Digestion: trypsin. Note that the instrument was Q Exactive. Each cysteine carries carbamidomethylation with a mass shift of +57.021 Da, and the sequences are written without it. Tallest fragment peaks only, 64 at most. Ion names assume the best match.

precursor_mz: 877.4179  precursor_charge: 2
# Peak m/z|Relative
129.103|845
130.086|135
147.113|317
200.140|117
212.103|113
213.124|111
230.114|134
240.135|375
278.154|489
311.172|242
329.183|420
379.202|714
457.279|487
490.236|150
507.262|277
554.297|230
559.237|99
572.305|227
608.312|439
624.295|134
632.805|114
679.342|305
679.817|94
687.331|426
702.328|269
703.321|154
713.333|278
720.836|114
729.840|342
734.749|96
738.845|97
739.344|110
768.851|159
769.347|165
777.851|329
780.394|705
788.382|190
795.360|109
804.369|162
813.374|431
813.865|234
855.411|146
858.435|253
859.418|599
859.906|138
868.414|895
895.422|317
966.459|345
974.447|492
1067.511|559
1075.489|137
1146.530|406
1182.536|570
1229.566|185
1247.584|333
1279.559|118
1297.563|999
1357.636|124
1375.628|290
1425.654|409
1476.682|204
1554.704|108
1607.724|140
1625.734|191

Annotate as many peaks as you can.
y1: 147.113
y2: 278.154
y3: 379.202
y4: 507.262
y5: 608.312
y6: 679.342
y7: 780.394
y8: 895.422
y9: 966.459
y10: 1067.511
y11: 1182.536
y12: 1297.563
y13: 1425.654
y13++: 713.333
y14: 1554.704
y14++: 777.851
y15: 1625.734
y15++: 813.374
b2: 200.140
b3: 329.183
b4: 457.279
b5: 572.305
b6: 687.331
b7: 788.382
b8: 859.418
b9: 974.447
b10: 1075.489
b11: 1146.530
b12: 1247.584
b12++: 624.295
b13: 1375.628
b14: 1476.682
b14++: 738.845
b15: 1607.724
b15++: 804.369
y1-H2O: 129.103
y1-NH3: 130.086
y4-NH3: 490.236
y12-H2O: 1279.559
y14-H2O++: 768.851
y14-NH3++: 769.347
b3-H2O: 311.172
b5-H2O: 554.297
b12-H2O: 1229.566
b13-H2O: 1357.636
b13-NH3++: 679.817
b14-H2O++: 729.840
b15-H2O++: 795.360
prec-H2O++: 868.414
TQ-H2O internal: 212.103
TQ internal: 230.114
b14++ iso1: 739.344

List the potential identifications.
KAEKDDTADTATQTMK
Confidence: confident

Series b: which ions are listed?
b2, b3, b4, b5, b6, b7, b8, b9, b10, b11, b12, b13, b14 and b15.

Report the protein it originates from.
Eukaryotic translation initiation factor 3 subunit G (TIF35, A0A2H3HAH5, Gibberella zeae), residues 112 to 127.

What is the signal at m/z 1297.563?
At m/z 1297.563: y12, corresponding to the last 12 residues (DDTADTATQTMK), charge 1+.

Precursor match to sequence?
The mass error is +0.7 ppm, as the calculated m/z is 877.4173.